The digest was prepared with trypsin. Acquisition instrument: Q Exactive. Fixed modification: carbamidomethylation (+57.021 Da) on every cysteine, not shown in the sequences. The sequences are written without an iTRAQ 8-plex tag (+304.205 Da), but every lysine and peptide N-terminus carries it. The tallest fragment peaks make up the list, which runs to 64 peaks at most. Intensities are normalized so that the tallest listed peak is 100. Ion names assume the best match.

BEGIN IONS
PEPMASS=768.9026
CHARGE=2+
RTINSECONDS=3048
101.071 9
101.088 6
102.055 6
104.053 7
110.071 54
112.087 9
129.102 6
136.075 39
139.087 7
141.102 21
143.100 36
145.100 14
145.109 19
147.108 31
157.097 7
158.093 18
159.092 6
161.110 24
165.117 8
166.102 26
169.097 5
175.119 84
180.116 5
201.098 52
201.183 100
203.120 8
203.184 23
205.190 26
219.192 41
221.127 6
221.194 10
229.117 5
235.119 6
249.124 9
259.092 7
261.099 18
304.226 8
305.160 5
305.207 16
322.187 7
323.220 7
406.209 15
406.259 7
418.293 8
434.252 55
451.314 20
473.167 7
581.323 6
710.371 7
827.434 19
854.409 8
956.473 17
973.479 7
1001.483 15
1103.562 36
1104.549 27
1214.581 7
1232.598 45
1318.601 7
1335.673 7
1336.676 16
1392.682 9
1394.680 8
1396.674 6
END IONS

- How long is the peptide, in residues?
  Length: 10 residues.

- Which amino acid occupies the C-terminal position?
  Arginine, written R.

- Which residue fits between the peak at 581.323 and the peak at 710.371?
  Subtraction gives 129.048, which matches the residue mass of glutamate (E) (129.043).

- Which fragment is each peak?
  175.119 y1+ +R, 322.187 y2+ +F, 827.434 y7+, 956.473 y8+ +E, 1103.562 y9+ +F, 434.252 b1+ +E, 581.323 b2+ +F, 710.371 b3+ +E, 854.409 b5+ +SG, 1001.483 b6+ +F, 158.093 y1-NH3+, 305.160 y2-NH3+, 406.209 y3-NH3+, 406.259 a1+, 102.055 imm. E, 112.087 imm. R-NH3

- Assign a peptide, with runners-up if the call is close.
  EFESGFITFR [99%]

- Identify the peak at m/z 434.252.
  The ion observed at m/z 434.252 is b1+. It represents the first residue (E), charge 1+.

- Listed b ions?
  b1, b2, b3, b5 and b6.

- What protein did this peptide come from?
  Intelectin (Q4U122), residues 241 to 250.

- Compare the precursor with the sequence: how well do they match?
  By calculation the m/z is 768.9036, which means an error of -1.3 ppm.